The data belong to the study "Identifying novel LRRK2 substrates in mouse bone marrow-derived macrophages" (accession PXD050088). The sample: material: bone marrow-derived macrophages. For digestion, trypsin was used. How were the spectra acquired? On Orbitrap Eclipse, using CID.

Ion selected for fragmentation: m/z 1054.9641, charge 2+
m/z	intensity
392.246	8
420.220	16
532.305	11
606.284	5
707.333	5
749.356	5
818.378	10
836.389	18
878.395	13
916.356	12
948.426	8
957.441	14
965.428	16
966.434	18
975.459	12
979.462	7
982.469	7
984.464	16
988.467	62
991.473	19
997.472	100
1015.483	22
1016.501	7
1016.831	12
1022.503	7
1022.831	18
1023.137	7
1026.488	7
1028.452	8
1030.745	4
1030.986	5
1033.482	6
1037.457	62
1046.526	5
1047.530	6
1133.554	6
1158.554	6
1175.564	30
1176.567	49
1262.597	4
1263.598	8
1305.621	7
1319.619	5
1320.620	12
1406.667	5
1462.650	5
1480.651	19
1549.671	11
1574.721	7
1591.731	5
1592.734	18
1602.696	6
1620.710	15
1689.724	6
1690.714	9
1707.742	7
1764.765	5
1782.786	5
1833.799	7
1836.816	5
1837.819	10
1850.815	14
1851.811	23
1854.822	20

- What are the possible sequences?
  1) (+304.21)-SAS(+79.97)C(+57.02)GSPLSGNTGEGTSR: 90%
2) (+304.21)-S(+79.97)ASC(+57.02)GSPLSGNTGEGTSR: 5%

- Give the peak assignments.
  y4 (420.220); y6 (606.284); y7 (707.333); y9 (878.395); y10 (965.428); y12 (1175.564); y13 (1262.597); y14 (1319.619); b1 (392.246); b14 (1689.724); b3-H3PO4 (532.305); b5-H3PO4 (749.356); b6-H3PO4 (836.389); b6-H2O (916.356); b8-H3PO4 (1046.526); b9-H3PO4 (1133.554); b14-H3PO4 (1591.731); y10 iso1 (966.434); b8-H3PO4 iso1 (1047.530); b14 iso1 (1690.714)

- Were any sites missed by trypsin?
  None present.

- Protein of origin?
  Ral guanine nucleotide dissociation stimulator-like 2 (Rgl2, Q61193), residues 617 to 634.

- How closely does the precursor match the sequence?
  The computed m/z is 1054.9656; the error is therefore -1.4 ppm.

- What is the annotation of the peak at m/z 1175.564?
  The ion at m/z 1175.564 is y12, corresponding to the last 12 residues (PLSGNTGEGTSR), charge 1+.